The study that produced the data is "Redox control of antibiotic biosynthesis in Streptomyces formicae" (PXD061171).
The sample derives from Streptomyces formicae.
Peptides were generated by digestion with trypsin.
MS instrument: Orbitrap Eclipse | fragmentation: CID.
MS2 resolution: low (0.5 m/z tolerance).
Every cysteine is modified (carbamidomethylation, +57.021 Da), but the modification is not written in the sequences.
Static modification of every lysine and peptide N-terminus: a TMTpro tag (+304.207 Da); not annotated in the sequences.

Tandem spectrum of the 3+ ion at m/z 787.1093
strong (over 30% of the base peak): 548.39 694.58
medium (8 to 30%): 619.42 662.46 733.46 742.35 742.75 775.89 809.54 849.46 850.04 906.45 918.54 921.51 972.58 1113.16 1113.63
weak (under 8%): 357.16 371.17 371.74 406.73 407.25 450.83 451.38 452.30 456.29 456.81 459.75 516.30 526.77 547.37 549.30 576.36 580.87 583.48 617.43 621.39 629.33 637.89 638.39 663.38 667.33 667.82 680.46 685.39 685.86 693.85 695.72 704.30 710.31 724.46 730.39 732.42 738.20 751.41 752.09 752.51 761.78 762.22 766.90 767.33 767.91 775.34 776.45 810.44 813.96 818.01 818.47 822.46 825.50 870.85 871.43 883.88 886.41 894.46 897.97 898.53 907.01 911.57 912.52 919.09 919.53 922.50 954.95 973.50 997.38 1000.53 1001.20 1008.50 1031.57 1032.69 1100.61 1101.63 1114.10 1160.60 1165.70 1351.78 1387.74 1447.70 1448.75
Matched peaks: 451.38 y1 +K; 548.39 y2 +P; 662.46 y3 +N; 809.54 y4 +F; 972.58 y5 +Y; 576.36 b3 +EAA; 918.54 b6 +QTL; 1031.57 b7 +L; 516.30 b7²⁺; 1160.60 b8 +E; 580.87 b8²⁺; 637.89 b9²⁺ +N; 1387.74 b10 +L; 694.58 b10²⁺; 775.89 b11²⁺ +Y; 849.46 b12²⁺ +F; 906.45 b13²⁺ +N; 549.30 y2+i; 663.38 y3+i; 810.44 y4+i; 973.50 y5+i; 1032.69 b7+i
First choice: EAAQTLLENLYFNPK
Confidence: 0.99
Mods: only the fixed ones; Calculated monoisotopic mass: 2358.3080 Da; Bond coverage: 10 of 14; Neutral mass: 2358.306 Da; Order taken from the database: E1-A3, Q4-L6